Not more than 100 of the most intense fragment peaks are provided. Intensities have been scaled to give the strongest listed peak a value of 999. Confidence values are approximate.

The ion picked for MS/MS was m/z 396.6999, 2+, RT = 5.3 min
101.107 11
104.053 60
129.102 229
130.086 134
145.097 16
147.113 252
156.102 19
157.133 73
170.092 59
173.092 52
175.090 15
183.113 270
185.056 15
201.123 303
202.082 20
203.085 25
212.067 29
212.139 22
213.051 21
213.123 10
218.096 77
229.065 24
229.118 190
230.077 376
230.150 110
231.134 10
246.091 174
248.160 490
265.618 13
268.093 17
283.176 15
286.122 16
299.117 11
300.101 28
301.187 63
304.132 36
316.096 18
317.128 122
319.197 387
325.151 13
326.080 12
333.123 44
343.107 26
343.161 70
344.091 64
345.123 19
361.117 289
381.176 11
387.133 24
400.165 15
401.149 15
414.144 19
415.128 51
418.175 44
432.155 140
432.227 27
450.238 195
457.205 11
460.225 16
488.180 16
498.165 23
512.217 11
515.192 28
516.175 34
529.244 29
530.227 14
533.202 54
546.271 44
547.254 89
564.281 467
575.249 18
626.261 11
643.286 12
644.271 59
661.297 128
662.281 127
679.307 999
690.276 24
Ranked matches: {"LDNMATK": "high, 99%"}
Molecular formula: C32H57N9O12S
Monoisotopic mass: 791.3847 Da
Precursor mass error: +0.6 ppm
Matched intensity: 82%
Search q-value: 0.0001
Residues whose order the peaks leave open: none
Assignments: y1 +K = 147.113 | y2 +T = 248.160 | y3 +A = 319.197 | y4 +M = 450.238 | y5 +N = 564.281 | y6 +D = 679.307 | b2 +LD = 229.118 | b3 +N = 343.161 | y1-H2O = 129.102 | y1-NH3 = 130.086 | y2-H2O = 230.150 | y2-NH3 = 231.134 | y3-H2O = 301.187 | y4-H2O = 432.227 | y5-H2O = 546.271 | y5-NH3 = 547.254 | y6-H2O = 661.297 | y6-NH3 = 662.281 | b3-H2O = 325.151 | a2 = 201.123 | int. AT-CO = 145.097 | int. AT = 173.092 | int. MA-CO = 175.090 | int. DN-CO = 202.082 | int. MA = 203.085 | int. NM-CO = 218.096 | int. DN = 230.077 | int. NM = 246.091 | int. MAT-H2O = 286.122 | int. MAT = 304.132 | int. NMA = 317.128 | int. DNM = 361.117 | int. NMAT = 418.175 | int. DNMA = 432.155 | K immonium = 101.107 | M immonium = 104.053

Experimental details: Protein digestion was performed with trypsin. Peptides were fragmented with HCD.